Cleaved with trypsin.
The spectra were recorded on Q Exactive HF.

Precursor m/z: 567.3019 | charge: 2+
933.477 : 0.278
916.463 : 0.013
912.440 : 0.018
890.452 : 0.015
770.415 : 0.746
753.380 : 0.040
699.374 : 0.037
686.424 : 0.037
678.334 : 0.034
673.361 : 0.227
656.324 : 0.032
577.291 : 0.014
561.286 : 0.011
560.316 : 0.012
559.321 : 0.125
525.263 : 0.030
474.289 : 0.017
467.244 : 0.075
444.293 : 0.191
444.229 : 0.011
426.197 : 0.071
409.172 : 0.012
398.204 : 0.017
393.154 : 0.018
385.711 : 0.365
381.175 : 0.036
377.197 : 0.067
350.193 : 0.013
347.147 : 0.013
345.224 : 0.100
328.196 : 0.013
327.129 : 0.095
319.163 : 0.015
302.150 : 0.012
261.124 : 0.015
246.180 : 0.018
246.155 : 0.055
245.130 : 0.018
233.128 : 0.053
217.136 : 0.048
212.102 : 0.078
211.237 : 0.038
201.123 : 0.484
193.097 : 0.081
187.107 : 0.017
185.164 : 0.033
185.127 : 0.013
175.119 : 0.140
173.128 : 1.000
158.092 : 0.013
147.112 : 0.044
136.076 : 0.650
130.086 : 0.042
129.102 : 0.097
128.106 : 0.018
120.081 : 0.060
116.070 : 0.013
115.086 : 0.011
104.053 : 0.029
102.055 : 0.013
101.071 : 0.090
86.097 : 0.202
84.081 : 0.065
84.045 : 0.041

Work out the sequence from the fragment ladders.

The neutral mass is 1132.589 Da for the 2+ precursor at m/z 567.3019.

Reading the y ions from the C-terminus, with water plus a proton (19.018) as the start:
y1 175.119: +156.101 = R
y2 246.155: +71.036 = A
y3 345.224: +99.069 = V
y4 444.293: +99.069 = V
y5 559.321: +115.028 = D
y6 673.361: +114.040 = N
y7 770.415: +97.054 = P
y8 933.477: +163.062 = Y
Last y ion to whole peptide (MH+): 200.12 = a gap that may be L/I + S, or T + V (this step gives no order)

These steps get as far as <200.12>YPNDVVAR, leaving the gaps open.

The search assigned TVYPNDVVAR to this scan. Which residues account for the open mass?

200.12 = TV (calculated 200.116)
The peptide's calculated mass is 1132.588 Da.

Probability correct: 99%
Peak identities:
173.13	a2
770.42	y7
136.08	imm(Y)
201.12	b2
385.71	y7++
933.48	y8
673.36	y6
444.29	y4
175.12	y1
559.32	y5
345.22	y3
327.13	internal PND
212.10	internal PN
467.24	y8++
426.20	internal PNDV
377.20	y7-NH3++
246.16	y2
233.13	internal YP-CO
525.26	internal PNDVV
261.12	internal YP
328.20	y3-NH3
158.09	y1-NH3